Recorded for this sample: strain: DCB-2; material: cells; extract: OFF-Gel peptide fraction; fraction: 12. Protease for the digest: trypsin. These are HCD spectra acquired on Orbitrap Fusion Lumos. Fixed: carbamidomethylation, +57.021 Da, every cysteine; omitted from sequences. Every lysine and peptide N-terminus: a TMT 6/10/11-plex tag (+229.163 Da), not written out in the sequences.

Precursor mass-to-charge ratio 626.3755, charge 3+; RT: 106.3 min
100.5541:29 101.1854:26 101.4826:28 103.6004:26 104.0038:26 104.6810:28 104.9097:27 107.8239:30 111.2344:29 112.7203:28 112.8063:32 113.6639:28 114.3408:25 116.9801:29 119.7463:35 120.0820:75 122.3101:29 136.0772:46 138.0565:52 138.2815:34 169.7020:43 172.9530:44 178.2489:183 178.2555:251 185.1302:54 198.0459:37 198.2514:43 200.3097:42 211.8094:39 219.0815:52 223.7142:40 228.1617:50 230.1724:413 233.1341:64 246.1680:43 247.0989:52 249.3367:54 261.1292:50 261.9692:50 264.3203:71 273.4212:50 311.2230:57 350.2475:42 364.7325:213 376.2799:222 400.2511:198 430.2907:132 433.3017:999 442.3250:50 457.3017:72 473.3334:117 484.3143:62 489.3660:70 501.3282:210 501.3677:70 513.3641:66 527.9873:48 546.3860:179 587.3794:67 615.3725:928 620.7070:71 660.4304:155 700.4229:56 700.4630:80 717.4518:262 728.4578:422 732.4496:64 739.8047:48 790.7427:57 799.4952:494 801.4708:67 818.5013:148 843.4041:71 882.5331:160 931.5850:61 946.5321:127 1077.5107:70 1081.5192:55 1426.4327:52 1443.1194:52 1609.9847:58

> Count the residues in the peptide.
14 residues.

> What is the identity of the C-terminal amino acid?
Lysine, K.

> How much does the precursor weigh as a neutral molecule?
The neutral mass is 1876.105 Da, from (m/z − 1.00728) × 3.

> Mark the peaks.
int LA = 185.1302 | int AM[Oxidation] = 219.0815 | intact tag = 230.1724 | int M[Oxidation]L-CO = 233.1341 | int M[Oxidation]L = 261.1292 | y1 = 376.2799 | b2 = 430.2907 | y2 = 433.3017 | a3 = 473.3334 | b3 = 501.3282 | y3 = 546.3860 | a4 = 587.3794 | b4 = 615.3725 | y4 = 660.4304 | y5-NH3 = 700.4229 | a5 = 700.4630 | y5 = 717.4518 | b5 = 728.4578 | b6 = 799.4952 | y6-NH3 = 801.4708 | y6 = 818.5013 | b7-CH4SO = 882.5331 | y7 = 931.5850 | b7 = 946.5321

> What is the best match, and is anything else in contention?
SLANLAM[Oxidation]LTGNIGK
ID confidence: 99%
Also possible: none close

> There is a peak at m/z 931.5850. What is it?
The peak at m/z 931.5850 belongs to y7, i.e. the last 7 residues (LTGNIGK), charge 1+.